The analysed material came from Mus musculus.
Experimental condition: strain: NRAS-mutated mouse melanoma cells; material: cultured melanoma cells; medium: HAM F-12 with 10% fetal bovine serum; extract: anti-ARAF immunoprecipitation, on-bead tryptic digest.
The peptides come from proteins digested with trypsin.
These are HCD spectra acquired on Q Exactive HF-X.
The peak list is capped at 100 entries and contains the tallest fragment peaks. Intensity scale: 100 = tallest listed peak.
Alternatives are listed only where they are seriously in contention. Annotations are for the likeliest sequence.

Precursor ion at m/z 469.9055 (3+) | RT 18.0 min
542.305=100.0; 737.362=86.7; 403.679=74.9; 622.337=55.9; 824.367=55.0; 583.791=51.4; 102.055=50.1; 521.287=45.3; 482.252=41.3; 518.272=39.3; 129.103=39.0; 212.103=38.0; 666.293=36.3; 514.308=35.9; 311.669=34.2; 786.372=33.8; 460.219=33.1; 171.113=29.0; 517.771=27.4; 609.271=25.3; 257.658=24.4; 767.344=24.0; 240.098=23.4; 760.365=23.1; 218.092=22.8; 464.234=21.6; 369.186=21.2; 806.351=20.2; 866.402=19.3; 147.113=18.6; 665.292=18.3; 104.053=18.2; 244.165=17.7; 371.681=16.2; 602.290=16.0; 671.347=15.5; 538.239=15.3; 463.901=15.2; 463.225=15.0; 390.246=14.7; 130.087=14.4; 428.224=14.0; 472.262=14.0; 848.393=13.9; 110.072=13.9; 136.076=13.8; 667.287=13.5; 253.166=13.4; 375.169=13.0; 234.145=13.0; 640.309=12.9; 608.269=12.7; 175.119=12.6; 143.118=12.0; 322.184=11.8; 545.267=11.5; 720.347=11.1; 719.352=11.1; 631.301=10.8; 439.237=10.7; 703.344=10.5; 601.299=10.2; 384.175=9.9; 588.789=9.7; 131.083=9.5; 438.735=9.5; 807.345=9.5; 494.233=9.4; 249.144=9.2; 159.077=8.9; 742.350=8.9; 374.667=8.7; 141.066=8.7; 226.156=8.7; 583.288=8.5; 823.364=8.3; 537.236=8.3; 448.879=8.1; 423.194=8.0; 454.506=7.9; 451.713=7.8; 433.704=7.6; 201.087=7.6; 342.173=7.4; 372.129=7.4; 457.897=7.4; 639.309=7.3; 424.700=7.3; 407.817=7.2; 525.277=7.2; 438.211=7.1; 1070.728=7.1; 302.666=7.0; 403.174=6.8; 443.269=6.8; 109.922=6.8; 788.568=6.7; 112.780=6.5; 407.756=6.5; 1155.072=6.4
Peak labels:
mz,ion
147.113,y1 +K
234.145,y2 +S
390.246,y3 +R
521.287,y4 +M
622.337,y5 +T
311.669,y5^2
737.362,y6 +D
369.186,y6^2
866.402,y7 +E
433.704,y7^2
542.305,b5
671.347,b6 +E
786.372,b7 +D
631.301,b11^2
129.103,y1-18
130.087,y1-17
302.666,y5-18^2
719.352,y6-18
848.393,y7-18
424.700,y7-18^2
460.219,y8-18^2
253.166,b2-17
525.277,b5-17
514.308,a5
463.901,prec-18^3
464.234,prec-17^3
102.055,E immonium
104.053,M immonium
Assignment: IRSNAEDTMRSK
P(correct): 0.99
Mods: none | Calculated monoisotopic mass: 1406.6936 Da | Error: +0.8 ppm | Explained intensity: 40% | Cleavages seen: 7 of 11 | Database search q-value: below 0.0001 | Organism: Mus musculus | Precursor neutral mass: 1406.695 Da
Likely co-fragmented peptide: LGTGANM[+15.9949]EK (2+), giving b2 171.113, y3 423.194, y4 537.236, y5 608.269, y6 665.292, y8 823.364